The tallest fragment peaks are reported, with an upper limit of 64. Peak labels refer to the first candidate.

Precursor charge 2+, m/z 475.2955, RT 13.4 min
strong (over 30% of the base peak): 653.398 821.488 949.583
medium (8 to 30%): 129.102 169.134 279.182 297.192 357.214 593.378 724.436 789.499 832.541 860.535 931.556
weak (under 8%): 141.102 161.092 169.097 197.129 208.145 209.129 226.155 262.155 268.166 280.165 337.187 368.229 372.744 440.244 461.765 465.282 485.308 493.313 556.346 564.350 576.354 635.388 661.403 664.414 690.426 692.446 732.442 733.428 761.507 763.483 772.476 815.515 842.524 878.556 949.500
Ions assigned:
prec 949.583
y(7) 653.398
y(9) 821.488
b(8) 789.499
b(3) 297.192
y(8) 724.436
b(9) 860.535
y(4) 357.214
a(9) 832.541
b(6) 593.378
b(3)-H2O 279.182
int(PV-CO) 169.134
int(PAKPVA) 564.350
b(5) 465.282
a(8) 761.507
b(2) 226.155
int(PA-CO) 141.102
int(PA) 169.097
int(PV) 197.129
int(APAK) 368.229
int(PAKPV) 493.313
b(8)-NH3 772.476
y(2) 161.092
y(5) 485.308
b(2)-NH3 209.129
b(7) 690.426
b(9)-H2O 842.524
b(3)-NH3 280.165
int(PAPA) 337.187
int(PVA) 268.166
y(6) 556.346
b(2)-H2O 208.145
b(6)-NH3 576.354
Candidate sequences:
1) KPAPAKPVAA [0.99]
Formula: C44H76N12O11 | Precursor error: +0.8 ppm | Matched intensity: 83% | Species: Homo sapiens

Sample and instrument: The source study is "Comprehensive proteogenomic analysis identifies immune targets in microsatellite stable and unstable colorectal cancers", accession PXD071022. The specimen is from Homo sapiens. HLA class I immunopeptidomics of primary colorectal tumours was combined with matched RNA-seq. The aim was to find tumour-associated and aberrantly expressed tumour-specific antigens, and to test whether microsatellite-stable tumours are antigen poor compared with microsatellite-unstable ones. Each tumour gave one immunoprecipitation, injected twice. Sample conditions: material: primary tumor tissue (large intestine); clinical group: mucinous adenocarcinoma; extract: HLA class I peptides (W6/32 immunoprecipitation). These are peptides measured without any protease digest. Instrument for these spectra: Orbitrap Ascend.